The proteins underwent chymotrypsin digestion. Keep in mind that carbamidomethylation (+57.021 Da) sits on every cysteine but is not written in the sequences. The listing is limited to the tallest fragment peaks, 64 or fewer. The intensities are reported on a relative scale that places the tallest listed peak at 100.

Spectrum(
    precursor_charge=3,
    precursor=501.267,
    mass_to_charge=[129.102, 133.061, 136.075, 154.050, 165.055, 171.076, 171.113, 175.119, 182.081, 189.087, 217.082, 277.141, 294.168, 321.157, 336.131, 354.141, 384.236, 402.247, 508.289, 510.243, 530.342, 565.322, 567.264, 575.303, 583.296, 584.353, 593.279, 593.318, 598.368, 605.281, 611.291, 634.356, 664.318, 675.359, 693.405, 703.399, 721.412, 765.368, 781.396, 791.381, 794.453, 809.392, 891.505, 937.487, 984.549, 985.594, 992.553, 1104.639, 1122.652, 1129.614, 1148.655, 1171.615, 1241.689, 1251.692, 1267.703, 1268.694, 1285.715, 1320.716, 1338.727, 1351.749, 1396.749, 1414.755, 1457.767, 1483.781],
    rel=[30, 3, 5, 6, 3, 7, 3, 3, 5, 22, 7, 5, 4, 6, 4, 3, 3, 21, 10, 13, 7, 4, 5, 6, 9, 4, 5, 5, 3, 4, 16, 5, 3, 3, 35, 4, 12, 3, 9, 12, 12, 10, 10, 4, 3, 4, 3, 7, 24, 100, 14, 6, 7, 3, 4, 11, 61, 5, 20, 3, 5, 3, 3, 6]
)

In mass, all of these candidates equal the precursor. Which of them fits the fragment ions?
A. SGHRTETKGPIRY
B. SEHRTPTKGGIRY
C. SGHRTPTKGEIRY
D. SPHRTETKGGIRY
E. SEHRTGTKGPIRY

Best fit: B

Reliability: near certain
Assignments:
y11+	1285.715
y6+	693.405
a2+	189.087
b5+	611.291
y10+	1148.655
b4+	510.243
b7-H2O+	791.381
y7+	794.453
y11-NH3+	1268.694
y8+	891.505
b7+	809.392
y4+	508.289
a5+	583.296
a7+	781.396
b2+	217.082
y2-NH3+	321.157
b12+	1320.716
y1+	182.081
y12-H2O+	1396.749
Y immonium	136.075
y11-H2O++	634.356
b5-H2O+	593.279
internal HR	294.168
b8+	937.487
b3-H2O+	336.131
y11-H2O+	1267.703
y9+	992.553
b3+	354.141
internal GI	171.113
internal GGIR	384.236
y12+	1414.755